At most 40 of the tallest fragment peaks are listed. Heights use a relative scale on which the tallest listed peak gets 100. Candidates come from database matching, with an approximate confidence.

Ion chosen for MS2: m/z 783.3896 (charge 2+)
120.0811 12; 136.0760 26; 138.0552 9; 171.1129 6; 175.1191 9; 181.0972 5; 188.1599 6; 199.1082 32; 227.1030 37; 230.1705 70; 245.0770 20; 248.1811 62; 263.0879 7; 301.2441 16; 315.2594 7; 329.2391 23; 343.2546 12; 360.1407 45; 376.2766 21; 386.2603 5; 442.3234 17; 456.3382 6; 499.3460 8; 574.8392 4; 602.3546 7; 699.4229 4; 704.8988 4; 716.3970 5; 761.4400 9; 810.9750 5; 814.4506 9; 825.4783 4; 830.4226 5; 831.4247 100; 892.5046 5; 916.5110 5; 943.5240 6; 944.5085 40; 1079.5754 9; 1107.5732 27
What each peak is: y2 263.0879; y3 360.1407; b1 329.2391; b2 442.3234; b3 602.3546; b5 716.3970; b6 831.4247; b7 944.5085; b8 1107.5732; y2-H2O 245.0770; a1 301.2441; a7 916.5110; a8 1079.5754; internal PE-CO 199.1082; internal PE 227.1030; immonium Y 136.0760; intact tag 230.1705
Ranking:
* (+229.16)-VLC(+57.02)GGDIYVPED (firm)
Precursor mass error: +0.0 ppm; Matched intensity: 69%; Cleavages seen: 9 of 11; Protein match: 4-trimethylaminobutyraldehyde dehydrogenase (ALDH9A1, P49189); Cleavage: one end was not made by the enzyme; Order taken from the database: E11-D12

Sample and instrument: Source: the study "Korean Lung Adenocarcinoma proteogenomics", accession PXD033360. Sample organism: Homo sapiens. Conditions of this sample: material: lung tissue; clinical group: never-smoker lung adenocarcinoma without EGFR or ALK alteration; extract: tryptic peptides, high-pH reversed-phase fraction, global proteome; fraction: 3. Digestion was done with trypsin. Recorded with HCD fragmentation (instrument: Q Exactive).